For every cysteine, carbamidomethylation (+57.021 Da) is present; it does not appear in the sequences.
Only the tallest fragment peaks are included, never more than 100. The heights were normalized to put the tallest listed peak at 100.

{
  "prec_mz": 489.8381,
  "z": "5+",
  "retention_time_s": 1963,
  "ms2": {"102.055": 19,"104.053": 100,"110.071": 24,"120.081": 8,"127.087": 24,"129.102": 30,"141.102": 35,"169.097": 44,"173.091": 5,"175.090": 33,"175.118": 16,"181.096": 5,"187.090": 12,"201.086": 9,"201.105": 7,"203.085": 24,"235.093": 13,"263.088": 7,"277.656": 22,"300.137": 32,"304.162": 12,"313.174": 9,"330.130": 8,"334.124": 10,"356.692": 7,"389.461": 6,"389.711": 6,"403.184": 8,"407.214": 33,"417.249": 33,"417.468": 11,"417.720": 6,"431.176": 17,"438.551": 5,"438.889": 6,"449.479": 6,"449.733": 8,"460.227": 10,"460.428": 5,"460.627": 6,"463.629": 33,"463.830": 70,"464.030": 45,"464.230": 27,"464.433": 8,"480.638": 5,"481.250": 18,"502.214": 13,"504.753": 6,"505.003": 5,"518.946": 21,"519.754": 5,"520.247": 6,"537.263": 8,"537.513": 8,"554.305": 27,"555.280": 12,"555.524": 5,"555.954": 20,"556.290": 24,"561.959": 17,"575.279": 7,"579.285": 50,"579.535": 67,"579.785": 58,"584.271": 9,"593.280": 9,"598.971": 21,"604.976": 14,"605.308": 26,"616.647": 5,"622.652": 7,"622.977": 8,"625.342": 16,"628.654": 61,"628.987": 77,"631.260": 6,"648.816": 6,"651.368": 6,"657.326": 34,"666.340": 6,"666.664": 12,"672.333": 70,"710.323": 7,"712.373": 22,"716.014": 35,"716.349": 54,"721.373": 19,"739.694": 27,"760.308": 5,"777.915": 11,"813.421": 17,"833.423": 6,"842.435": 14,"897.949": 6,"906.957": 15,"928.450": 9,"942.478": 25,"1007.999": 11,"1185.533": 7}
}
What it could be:
#1 MPAMMAEELKKEQDTSAHLER [very high, 99%]
PTMs: none | Chemical formula: C101H169N29O35S3 | Calculated monoisotopic mass: 2444.1498 Da | Error: +1.8 ppm | Bond coverage: 19 of 20 | Stretches of unproven order: E12-Q13
Marked peaks:
m/z 102.06: Imm-E
m/z 104.05: Imm-M
m/z 110.07: Imm-H
m/z 141.10: PA-CO internal
m/z 169.10: PA internal
m/z 173.09: AE-CO internal
m/z 175.09: AM-CO internal
m/z 175.12: y1
m/z 201.09: AE internal
m/z 201.11: a2
m/z 203.09: AM internal
m/z 235.09: MM-CO internal
m/z 263.09: MM internal
m/z 277.66: y4 2+
m/z 300.14: b3
m/z 304.16: y2
m/z 313.17: y5 2+
m/z 330.13: AEE internal
m/z 334.12: AMM internal
m/z 356.69: y6 2+
m/z 403.18: a4
m/z 407.21: y7 2+
m/z 417.25: y3
m/z 431.18: b4
m/z 438.55: y11 3+
m/z 438.89: y11 3+ 13C
m/z 463.63: y20 5+
m/z 463.83: y20 5+ 13C
m/z 464.03: y20 5+ 13C2
m/z 464.23: y20 5+ 13C3
m/z 481.25: y12 3+
m/z 502.21: PAMMA internal
m/z 518.95: y13 3+
m/z 519.75: y9-H2O 2+
m/z 520.25: y9-NH3 2+
m/z 554.31: y4
m/z 561.96: y14 3+
m/z 584.27: y10-H2O 2+
m/z 593.28: y10 2+
m/z 604.98: y15 3+
m/z 605.31: y15 3+ 13C
m/z 625.34: y5
m/z 628.65: y16 3+
m/z 628.99: y16 3+ 13C
m/z 631.26: PAMMAE internal
m/z 648.82: y11-NH3 2+
m/z 657.33: y11 2+
m/z 672.33: y17 3+
m/z 712.37: y6
m/z 716.01: y18 3+
m/z 716.35: y18 3+ 13C
m/z 721.37: y12 2+
m/z 739.69: y19 3+
m/z 777.92: y13 2+
m/z 813.42: y7
m/z 833.42: y14-H2O 2+
m/z 842.44: y14 2+
m/z 897.95: y15-H2O 2+
m/z 906.96: y15 2+
m/z 928.45: y8
m/z 942.48: y16 2+
m/z 1008.00: y17 2+

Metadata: The sample: run type: standard; material: synthetic tryptic peptide pool. MS2 spectra: HCD, acquired on Orbitrap Fusion ETD. Origin: chemical peptide synthesis.